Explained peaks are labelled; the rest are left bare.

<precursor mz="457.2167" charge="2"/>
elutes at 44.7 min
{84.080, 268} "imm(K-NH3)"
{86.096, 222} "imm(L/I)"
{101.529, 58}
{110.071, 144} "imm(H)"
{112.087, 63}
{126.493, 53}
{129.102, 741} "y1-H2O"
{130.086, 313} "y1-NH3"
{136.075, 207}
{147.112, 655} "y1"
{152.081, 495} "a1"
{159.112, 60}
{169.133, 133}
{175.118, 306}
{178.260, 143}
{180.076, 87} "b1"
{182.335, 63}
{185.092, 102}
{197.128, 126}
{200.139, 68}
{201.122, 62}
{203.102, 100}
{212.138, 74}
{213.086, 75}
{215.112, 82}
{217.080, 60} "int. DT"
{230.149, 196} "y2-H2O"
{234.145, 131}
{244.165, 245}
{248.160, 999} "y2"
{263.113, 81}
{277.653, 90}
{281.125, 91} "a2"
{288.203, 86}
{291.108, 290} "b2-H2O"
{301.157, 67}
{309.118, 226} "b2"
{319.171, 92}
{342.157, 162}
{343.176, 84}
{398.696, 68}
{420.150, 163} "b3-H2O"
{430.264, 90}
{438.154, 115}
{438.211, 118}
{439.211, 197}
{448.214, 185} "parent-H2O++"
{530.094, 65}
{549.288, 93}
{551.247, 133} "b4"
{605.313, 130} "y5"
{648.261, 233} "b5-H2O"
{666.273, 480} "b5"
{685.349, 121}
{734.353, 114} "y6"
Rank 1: (ac)-HEEIDTK - fairly confident, 90%
Modified residues: acetylation on the N-terminus | Monoisotopic mass: 912.4189 Da | Precursor mass error: -0.0 ppm | Matched intensity: 63% | Backbone bonds with an ion: 5 of 6 | Measured neutral mass: 912.419 Da | Order not shown by the fragments: E3-I4

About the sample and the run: Conditions of this sample: organism: Saccharomyces cerevisiae. Proteins were proteolysed with trypsin. The data were collected using HCD fragmentation.